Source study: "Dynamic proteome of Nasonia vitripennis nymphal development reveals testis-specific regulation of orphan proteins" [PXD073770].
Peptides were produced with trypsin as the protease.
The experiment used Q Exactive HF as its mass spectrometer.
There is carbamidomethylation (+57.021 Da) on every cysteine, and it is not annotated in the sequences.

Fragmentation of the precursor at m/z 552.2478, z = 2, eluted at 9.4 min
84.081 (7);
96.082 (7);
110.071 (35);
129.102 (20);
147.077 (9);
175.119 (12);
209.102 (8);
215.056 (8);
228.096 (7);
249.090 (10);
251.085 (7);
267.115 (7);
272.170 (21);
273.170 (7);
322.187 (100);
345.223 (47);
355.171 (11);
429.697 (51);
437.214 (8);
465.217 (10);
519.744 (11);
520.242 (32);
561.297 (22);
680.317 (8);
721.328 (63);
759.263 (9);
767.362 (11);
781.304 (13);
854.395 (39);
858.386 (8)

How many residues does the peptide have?
The peptide is 10 residues long.

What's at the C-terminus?
Arginine, R.

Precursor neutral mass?
Taking the proton mass 1.00728 off the m/z and then multiplying by 2 gives 1102.481 Da.

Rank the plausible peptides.
1) SSAHCTDIGR | 0.99

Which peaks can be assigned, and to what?
110.071: immonium H; 147.077: a2; 175.119: y1; 209.102: internal AH; 228.096: b3-H2O; 345.223: y3; 429.697: y7^2; 465.217: y8^2; 561.297: y5; 721.328: y6; 759.263: b7; 858.386: y7

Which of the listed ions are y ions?
y1, y3, y5, y6, y7 and y8.

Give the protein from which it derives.
2-oxoglutarate dehydrogenase, mitochondrial (A0A7M7QGC6), residues 459 to 468.